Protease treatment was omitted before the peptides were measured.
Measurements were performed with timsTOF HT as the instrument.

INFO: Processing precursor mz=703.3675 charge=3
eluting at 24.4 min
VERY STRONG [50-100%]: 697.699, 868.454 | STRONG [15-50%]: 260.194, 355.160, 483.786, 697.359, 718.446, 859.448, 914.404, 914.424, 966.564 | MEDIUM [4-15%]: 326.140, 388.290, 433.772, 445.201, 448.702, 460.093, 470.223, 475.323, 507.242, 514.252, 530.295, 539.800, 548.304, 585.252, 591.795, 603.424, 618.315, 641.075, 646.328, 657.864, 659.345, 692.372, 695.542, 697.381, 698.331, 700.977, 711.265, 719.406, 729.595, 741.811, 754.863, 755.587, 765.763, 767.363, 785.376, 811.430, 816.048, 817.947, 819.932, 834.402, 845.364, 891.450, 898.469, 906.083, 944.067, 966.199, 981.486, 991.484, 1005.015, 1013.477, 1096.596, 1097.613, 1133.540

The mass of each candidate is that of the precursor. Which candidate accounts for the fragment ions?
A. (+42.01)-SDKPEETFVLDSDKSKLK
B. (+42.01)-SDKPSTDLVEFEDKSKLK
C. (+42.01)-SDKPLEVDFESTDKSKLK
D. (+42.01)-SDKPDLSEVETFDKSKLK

D, that is, (+42.01)-SDKPDLSEVETFDKSKLK.

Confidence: 0.99
Fragment annotation:
ion	m/z
y2	260.194
b3-H2O	355.160
y3	388.290
b8-H2O++	448.702
b4	470.223
y4	475.323
y8++	483.786
b9++	507.242
y9-NH3++	539.800
y9++	548.304
b5	585.252
y5	603.424
prec-H2O+++	697.359
prec-NH3+++	697.699
b6	698.331
y6	718.446
b7-H2O	767.363
b7	785.376
y14-NH3++	811.430
y14++	819.932
y15-H2O++	859.448
y15++	868.454
b8	914.404
y8	966.564
b17++	981.486
b9	1013.477